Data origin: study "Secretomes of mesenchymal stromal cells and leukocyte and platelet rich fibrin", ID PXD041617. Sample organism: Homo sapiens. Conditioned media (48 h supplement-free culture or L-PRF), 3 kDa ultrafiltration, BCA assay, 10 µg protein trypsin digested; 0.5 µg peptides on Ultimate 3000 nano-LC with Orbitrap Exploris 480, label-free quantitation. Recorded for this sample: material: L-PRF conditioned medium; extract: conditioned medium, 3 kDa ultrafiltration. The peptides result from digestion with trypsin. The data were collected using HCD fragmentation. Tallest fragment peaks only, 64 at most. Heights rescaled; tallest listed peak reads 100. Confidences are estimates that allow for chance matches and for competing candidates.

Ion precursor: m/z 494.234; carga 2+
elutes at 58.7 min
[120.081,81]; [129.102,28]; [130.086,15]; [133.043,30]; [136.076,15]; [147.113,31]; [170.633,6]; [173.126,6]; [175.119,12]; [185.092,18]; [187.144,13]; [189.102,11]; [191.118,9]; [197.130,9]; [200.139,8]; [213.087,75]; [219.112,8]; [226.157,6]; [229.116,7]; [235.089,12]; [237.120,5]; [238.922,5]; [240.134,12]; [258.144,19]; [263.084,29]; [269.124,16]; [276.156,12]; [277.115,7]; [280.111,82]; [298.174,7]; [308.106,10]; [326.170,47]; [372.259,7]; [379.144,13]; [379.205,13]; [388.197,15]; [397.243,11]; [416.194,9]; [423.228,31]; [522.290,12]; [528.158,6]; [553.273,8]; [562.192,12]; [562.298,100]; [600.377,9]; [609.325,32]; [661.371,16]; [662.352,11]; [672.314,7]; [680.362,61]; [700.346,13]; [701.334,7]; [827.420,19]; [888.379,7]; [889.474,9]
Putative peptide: C(cam)FASVFEK
Assignment confidence: high, 99%
PTMs: carbamidomethylation on C1
Formula: C45H66N10O13S
Monoisotopic mass: 986.4532 Da
Share of listed intensity explained: 45%
Cleavages seen: 6 of 7
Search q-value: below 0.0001
Protein match: Actin-related protein 2/3 complex subunit 2 (ARPC2, O15144)
Taxon: Homo sapiens
Termini: one end was not made by the enzyme
Order not shown by the fragments: C1-F2
Peak annotations:
[120.081,81] "imm(F)"; [129.102,28] "y1-H2O+"; [130.086,15] "y1-NH3+"; [133.043,30] "a1+"; [136.076,15] "unknown"; [147.113,31] "y1+"; [170.633,6] "unknown"; [173.126,6] "unknown"; [175.119,12] "unknown"; [185.092,18] "unknown"; [187.144,13] "unknown"; [189.102,11] "unknown"; [191.118,9] "int. FA-CO"; [197.130,9] "unknown"; [200.139,8] "unknown"; [213.087,75] "unknown"; [219.112,8] "int. FA"; [226.157,6] "unknown"; [229.116,7] "unknown"; [235.089,12] "unknown"; [237.120,5] "unknown"; [238.922,5] "unknown"; [240.134,12] "unknown"; [258.144,19] "y2-H2O+"; [263.084,29] "unknown"; [269.124,16] "unknown"; [276.156,12] "y2+"; [277.115,7] "unknown"; [280.111,82] "a2+"; [298.174,7] "unknown"; [308.106,10] "b2+"; [326.170,47] "unknown"; [372.259,7] "unknown"; [379.144,13] "b3+"; [379.205,13] "unknown"; [388.197,15] "unknown"; [397.243,11] "unknown"; [416.194,9] "unknown"; [423.228,31] "y3+"; [522.290,12] "y4+"; [528.158,6] "unknown"; [553.273,8] "unknown"; [562.192,12] "unknown"; [562.298,100] "unknown"; [600.377,9] "unknown"; [609.325,32] "y5+"; [661.371,16] "unknown"; [662.352,11] "y6-H2O+"; [672.314,7] "unknown"; [680.362,61] "y6+"; [700.346,13] "unknown"; [701.334,7] "unknown"; [827.420,19] "unknown"; [888.379,7] "unknown"; [889.474,9] "unknown"